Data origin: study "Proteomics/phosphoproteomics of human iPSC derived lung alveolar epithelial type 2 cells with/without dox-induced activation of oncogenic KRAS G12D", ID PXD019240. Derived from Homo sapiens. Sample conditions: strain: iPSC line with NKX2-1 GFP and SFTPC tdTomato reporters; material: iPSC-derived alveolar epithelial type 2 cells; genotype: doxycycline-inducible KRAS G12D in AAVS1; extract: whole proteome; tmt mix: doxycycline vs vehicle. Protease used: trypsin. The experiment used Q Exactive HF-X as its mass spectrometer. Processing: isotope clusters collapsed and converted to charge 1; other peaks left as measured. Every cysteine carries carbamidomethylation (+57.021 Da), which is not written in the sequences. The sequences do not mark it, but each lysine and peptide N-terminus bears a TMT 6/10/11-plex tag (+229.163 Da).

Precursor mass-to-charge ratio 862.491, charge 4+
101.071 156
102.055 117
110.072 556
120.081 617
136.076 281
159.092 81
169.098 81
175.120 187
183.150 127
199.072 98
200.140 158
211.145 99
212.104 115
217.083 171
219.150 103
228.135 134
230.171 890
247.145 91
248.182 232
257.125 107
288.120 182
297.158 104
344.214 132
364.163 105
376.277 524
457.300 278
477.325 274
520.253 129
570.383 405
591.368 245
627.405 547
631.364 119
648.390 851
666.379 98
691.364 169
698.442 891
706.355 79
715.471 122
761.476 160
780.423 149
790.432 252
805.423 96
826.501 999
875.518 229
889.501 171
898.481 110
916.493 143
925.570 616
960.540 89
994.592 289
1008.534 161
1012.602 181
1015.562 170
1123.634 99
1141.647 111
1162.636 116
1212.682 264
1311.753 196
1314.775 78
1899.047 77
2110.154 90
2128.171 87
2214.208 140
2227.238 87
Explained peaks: y1 at 376.277 | y2 at 477.325 | y3 at 591.368 | y4 at 648.390 | y5 at 761.476 | y6 at 875.518 | b1 at 344.214 | b2 at 457.300 | b3 at 570.383 | b4 at 627.405 | b5 at 698.442 | b6 at 826.501 | b7 at 925.570 | b8 at 1012.602 | b9 at 1141.647 | b10 at 1212.682 | b11 at 1311.753 | b19 at 2128.171 | b20 at 2227.238 | y4-17 at 631.364 | b8-18 at 994.592 | b9-18 at 1123.634 | b19-18 at 2110.154 | internal PL-28 at 183.150 | internal SE-18 at 199.072 | internal QV-28 at 200.140 | internal PL at 211.145 | internal SE at 217.083 | internal VF-28 at 219.150 | internal QV at 228.135 | internal VF at 247.145 | internal GAQ at 257.125 | internal SEA at 288.120 | internal PEH at 364.163 | internal PEHGV at 520.253 | Imm-Q at 101.071 | Imm-E at 102.055 | Imm-H at 110.072 | Imm-F at 120.081 | tag ion at 230.171
Peptide call: NILGAQVSEAVPLPEHGVSVVFVNLGNTK [almost certain, 99%]
Chemical formula: C150[13C]8H258N38[15N]2O45; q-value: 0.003; Source protein: Methylmalonyl-CoA epimerase, mitochondrial (MCEE, Q96PE7); Location: 67-95; Neutral mass: 3445.935 Da